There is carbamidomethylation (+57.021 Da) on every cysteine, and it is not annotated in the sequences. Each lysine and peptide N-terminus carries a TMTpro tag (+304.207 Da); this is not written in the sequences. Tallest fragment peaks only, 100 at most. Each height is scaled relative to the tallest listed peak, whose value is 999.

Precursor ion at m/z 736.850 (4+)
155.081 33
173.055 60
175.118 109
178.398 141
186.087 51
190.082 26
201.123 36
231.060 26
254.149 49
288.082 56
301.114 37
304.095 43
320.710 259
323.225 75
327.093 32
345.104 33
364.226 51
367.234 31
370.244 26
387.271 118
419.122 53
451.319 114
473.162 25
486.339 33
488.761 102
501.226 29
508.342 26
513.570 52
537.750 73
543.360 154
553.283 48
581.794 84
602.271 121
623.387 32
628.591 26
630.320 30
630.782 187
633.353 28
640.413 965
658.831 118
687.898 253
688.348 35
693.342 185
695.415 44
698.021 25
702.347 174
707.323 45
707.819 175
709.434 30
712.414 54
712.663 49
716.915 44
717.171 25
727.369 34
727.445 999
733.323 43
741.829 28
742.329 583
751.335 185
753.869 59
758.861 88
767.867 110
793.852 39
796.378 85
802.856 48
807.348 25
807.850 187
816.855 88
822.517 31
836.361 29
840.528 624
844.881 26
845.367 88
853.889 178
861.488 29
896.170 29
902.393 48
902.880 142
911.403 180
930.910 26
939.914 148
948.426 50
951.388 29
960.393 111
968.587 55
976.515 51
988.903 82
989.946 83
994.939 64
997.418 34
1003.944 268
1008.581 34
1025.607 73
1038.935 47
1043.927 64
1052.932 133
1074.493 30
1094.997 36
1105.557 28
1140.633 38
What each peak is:
  155.081 internal GP
  173.055 internal GD
  175.118 y1
  186.087 internal GQ
  201.123 internal LS
  231.060 internal DD
  254.149 internal PGV
  288.082 internal GDD
  301.114 internal DGQ
  304.095 internal MGD
  320.710 y6(2+)
  345.104 internal GDDG
  364.226 y7(2+)
  367.234 internal PGVL
  370.244 y3-17
  387.271 y3
  419.122 internal MGDD
  486.339 y4
  488.761 b6-98(2+)
  537.750 b6(2+)
  543.360 y5
  553.283 b7-98(2+)
  581.794 b8-98(2+)
  602.271 b7(2+)
  623.387 y6-17
  630.320 b9-98(2+)
  630.782 b8(2+)
  640.413 y6
  658.831 b10-98(2+)
  695.415 b3
  702.347 b11-98(2+)
  707.819 b10(2+)
  709.434 y7-18
  727.445 y7
  742.329 b11-18(2+)
  751.335 b11(2+)
  767.867 b12-98(2+)
  796.378 b13-98(2+)
  807.850 b12-18(2+)
  816.855 b12(2+)
  822.517 y8-18
  836.361 b13-18(2+)
  840.528 y8
  845.367 b13(2+)
  853.889 b14-98(2+)
  861.488 b5-98
  902.880 b14(2+)
  911.403 b15-98(2+)
  939.914 b16-98(2+)
  951.388 b15-18(2+)
  960.393 b15(2+)
  968.587 y9
  976.515 b6-98
  988.903 b16(2+)
  1003.944 b17-98(2+)
  1008.581 y10-17
  1025.607 y10
  1043.927 b17-18(2+)
  1052.932 b17(2+)
  1074.493 b6
  1105.557 b7-98
  1140.633 y11
Rank 1: FRSPS(ph)DEGPGSMGDDGQLSPGVLVR
Chance of being right: 75%
Other candidates: FRS(ph)PSDEGPGSMGDDGQLSPGVLVR, 25%
The doubt is over which residue is modified.
Source protein: Mitogen-activated protein kinase kinase kinase kinase 1 (MAP4K1, Q92918)
Protein positions: 403-427
Species: Homo sapiens
Precursor neutral mass: 2943.371 Da

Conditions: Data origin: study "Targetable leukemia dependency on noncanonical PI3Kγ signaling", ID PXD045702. Material from Homo sapiens was analysed. The peptides result from digestion with trypsin. Acquired on Orbitrap Fusion Lumos with HCD.